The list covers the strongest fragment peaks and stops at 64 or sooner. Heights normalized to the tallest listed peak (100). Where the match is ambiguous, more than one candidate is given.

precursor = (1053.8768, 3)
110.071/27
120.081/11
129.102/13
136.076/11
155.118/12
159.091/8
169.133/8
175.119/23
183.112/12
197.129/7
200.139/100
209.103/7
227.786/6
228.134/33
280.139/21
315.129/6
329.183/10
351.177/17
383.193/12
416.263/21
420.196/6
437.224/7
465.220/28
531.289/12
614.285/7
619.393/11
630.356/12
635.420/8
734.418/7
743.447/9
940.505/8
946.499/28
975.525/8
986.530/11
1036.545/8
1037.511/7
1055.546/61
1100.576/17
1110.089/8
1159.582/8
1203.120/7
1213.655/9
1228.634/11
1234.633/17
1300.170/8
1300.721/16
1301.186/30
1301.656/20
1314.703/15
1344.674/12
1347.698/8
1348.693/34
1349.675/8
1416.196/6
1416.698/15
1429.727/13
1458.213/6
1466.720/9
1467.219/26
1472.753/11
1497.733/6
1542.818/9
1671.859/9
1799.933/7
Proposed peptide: AAHANPPTLLLPVVHMLEGHDPDDLAFLR
ID confidence: 0.90
Lower-ranked matches: none
Formula: C143H223N39O40S; Calculated monoisotopic mass: 3158.6335 Da; Share of listed intensity explained: 21%; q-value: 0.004; Organism: Mus musculus; Neutral mass: 3158.609 Da
Assignments:
175.119 y1
619.393 y5
734.418 y6
946.499 y8
1497.733 y13
280.139 b3
351.177 b4
465.220 b5
986.530 b10
437.224 a5
420.196 HANP internal
110.071 Imm-H
120.081 Imm-F
Probably mixed in: NITGSSPVADFSAIKELDTLNNEIVDLQR [z=3] - b2 228.134, b3 329.183, y3 416.263, y4 531.289, y5 630.356, y10 1213.655, y11 1314.703, y12 1429.727, y13 1542.818, y14 1671.859

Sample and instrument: Species of origin: Mus musculus. The peptides come from proteins digested with trypsin. The measurements used Orbitrap Exploris 480 as the mass spectrometer and HCD for fragmentation.